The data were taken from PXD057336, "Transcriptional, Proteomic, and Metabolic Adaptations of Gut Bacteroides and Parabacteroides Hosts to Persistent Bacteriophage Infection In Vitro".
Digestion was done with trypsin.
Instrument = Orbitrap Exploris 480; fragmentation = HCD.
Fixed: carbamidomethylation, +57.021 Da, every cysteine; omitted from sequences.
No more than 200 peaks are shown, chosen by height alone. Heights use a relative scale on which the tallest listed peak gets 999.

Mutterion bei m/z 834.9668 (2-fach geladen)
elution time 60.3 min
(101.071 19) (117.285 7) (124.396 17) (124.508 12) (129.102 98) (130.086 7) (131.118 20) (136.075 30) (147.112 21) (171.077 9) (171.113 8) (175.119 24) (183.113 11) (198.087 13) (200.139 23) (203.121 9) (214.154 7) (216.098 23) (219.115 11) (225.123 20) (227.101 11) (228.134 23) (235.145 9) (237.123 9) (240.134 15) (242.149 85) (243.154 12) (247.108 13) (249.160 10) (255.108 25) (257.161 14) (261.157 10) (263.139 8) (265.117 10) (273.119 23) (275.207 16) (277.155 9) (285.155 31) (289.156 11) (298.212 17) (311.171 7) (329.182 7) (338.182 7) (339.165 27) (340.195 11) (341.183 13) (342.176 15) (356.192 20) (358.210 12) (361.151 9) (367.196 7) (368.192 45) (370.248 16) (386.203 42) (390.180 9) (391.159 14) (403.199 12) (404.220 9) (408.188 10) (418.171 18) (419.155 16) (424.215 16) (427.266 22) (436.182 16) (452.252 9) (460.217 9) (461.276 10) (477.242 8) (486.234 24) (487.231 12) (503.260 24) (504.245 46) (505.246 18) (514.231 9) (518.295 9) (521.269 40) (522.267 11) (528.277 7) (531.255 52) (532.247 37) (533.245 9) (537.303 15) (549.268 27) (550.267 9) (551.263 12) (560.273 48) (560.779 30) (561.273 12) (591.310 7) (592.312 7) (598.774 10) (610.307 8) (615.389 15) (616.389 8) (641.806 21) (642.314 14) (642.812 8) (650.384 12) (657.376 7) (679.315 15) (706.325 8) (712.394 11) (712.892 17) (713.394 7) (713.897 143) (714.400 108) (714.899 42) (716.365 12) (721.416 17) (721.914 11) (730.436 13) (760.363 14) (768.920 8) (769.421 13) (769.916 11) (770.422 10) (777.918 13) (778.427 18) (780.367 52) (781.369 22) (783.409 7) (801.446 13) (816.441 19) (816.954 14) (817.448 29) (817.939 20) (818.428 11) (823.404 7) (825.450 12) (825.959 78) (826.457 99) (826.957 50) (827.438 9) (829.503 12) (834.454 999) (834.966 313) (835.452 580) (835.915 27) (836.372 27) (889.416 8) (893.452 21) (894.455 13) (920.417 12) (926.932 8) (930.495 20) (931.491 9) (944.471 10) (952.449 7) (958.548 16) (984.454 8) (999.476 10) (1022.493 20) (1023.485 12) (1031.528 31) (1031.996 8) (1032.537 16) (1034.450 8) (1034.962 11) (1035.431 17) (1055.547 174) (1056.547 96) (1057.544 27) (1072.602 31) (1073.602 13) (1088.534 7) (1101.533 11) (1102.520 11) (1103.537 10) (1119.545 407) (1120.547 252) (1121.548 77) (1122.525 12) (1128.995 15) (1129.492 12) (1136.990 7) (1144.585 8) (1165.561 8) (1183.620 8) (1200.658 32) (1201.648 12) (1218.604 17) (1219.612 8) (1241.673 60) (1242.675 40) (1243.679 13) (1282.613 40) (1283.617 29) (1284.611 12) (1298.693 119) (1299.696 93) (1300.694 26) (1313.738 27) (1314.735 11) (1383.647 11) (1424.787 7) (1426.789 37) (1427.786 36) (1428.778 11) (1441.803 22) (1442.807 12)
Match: QVQLQNEVNELVKK
Certainty: 0.95
Modified residues: none
Chemical formula: C72H125N21O24
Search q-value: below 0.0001
Neutral mass: 1667.919 Da
Peak identities:
147.11  y_1 +K
275.21  y_2 +K
730.44  y_6
829.50  y_7 +V
958.55  y_8 +E
1072.60  y_9 +N
1200.66  y_10 +Q
1313.74  y_11 +L
657.38  y_11 2+
1441.80  y_12 +Q
721.42  y_12 2+
228.13  b_2 +QV
356.19  b_3 +Q
129.10  y_1-H2O
130.09  y_1-NH3
1183.62  y_10-NH3
592.31  y_10-NH3 2+
1424.79  y_12-NH3
712.39  y_12-H2O 2+
712.89  y_12-NH3 2+
338.18  b_3-H2O
339.17  b_3-NH3
452.25  b_4-NH3
823.40  b_7-NH3
1165.56  b_10-NH3
101.07  a_1
200.14  a_2
825.96  prec-H2O 2+
826.46  prec-NH3 2+
834.97  prec 2+
713.39  y_12-NH3 2+ 13C
721.91  y_12 2+ 13C
826.96  prec-NH3 2+ 13C
1073.60  y_9 13C
1314.74  y_11 13C
1442.81  y_12 13C
Further peaks fit a co-eluting peptide: LGNTYPEITQM[Oxidation]QTR [z=2] - b_2 171.11, y_1 175.12, b_3 285.16, b_4 386.20, b_5 549.27, y_4 551.26, y_5 679.32, y_6 780.37, y_7 893.45, y_8 1022.49, y_9 1119.55, y_10 1282.61, y_11 1383.65